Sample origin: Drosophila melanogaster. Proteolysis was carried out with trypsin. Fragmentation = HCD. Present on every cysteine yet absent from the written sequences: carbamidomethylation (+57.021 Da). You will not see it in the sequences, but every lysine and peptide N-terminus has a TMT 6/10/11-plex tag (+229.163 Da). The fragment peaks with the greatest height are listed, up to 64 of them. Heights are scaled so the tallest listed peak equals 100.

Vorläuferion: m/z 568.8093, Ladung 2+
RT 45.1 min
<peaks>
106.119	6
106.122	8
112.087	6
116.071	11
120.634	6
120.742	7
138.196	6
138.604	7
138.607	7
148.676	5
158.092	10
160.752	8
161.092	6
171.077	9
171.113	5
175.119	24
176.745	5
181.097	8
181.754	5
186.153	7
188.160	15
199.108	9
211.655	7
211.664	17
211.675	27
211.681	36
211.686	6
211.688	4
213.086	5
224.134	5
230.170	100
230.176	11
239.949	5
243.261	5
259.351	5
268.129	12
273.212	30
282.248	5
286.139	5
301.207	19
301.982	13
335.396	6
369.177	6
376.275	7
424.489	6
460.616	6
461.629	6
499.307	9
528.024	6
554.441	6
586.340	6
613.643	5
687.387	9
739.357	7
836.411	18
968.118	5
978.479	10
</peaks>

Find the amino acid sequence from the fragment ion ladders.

For the precursor at m/z 568.8093 in charge state 2+, the neutral mass is 1135.604 Da.

Beginning at water plus a proton (19.018), read the y ions from the C-terminus:
y1 175.119: +156.101 = R
y? 739.357: +564.238 = residues not identified by this step
y? 836.411: +97.054 = P
Beyond the last y ion, up to the whole peptide (MH+): 300.20 = A with the terminal +229.16

b-ion ladder, read starting at the N-terminus, from a single proton (1.007):
b1 301.207: +300.200 = A with the terminal +229.16
b3 499.307: +198.100 = possibly P + T
b4 586.340: +87.033 = S
b5 687.387: +101.047 = T

Given the precursor mass, the b ion at 499.307 and the y ion at 739.357 break bonds that are 101.05 apart: T
Given the precursor mass, the b ion at 687.387 and the y ion at 175.119 break bonds that are 275.11 apart: possibly F + Q, or M(+15.99) + Q

That gives APTST{275.11}R; these steps do not settle the rest.

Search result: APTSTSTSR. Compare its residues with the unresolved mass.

275.11 Da is STS, whose residues add up to 275.112.
The peptide's calculated mass is 1135.604 Da.

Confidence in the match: high, 99%
Identified fragments: 112.09 is Imm-R-NH3 | 158.09 is y1-NH3 | 175.12 is y1 | 230.17 is whole tag | 268.13 is int PTS-H2O | 273.21 is a1 | 286.14 is int PTS | 301.21 is b1 | 499.31 is b3 | 586.34 is b4 | 687.39 is b5 | 739.36 is y7 | 836.41 is y8